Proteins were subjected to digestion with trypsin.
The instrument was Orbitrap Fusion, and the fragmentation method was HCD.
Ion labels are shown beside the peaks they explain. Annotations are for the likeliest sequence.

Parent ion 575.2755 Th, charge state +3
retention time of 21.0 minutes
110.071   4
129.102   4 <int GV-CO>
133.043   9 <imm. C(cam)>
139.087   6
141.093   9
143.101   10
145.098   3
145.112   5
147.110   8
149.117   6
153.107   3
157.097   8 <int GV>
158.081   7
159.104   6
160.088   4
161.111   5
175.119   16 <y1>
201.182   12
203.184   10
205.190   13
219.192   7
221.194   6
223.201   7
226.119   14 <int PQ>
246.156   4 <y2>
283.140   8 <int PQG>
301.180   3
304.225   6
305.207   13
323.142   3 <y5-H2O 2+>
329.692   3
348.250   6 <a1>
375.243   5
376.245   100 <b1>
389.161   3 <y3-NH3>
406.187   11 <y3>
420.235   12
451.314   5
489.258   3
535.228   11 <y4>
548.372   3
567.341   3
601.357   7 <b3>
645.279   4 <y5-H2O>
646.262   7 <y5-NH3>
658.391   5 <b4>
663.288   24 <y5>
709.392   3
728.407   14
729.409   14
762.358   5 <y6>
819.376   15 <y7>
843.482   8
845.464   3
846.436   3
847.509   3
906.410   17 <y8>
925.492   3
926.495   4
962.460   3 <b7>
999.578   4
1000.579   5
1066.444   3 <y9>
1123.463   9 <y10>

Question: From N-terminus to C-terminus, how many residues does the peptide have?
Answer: It contains 13 residues.

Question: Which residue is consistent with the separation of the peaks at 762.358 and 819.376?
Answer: The gap is 57.018, which matches glycine (G), residue mass 57.021.

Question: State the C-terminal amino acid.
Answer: R, arginine.

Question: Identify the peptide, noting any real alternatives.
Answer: (itraq8)-APQGC(cam)SGVQEC(cam)AR
Estimated probability: 0.99

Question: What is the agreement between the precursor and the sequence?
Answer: Theoretical m/z 575.2768; mass error -2.2 ppm.

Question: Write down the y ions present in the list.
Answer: y1, y2, y3, y4, y5, y6, y7, y8, y9 and y10.

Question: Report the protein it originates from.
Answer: Pre-B-cell leukemia homeobox interacting protein 1 (PBXIP1, A0A0B8RTE0), residues 589 to 601.

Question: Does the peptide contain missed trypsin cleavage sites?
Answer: It has none.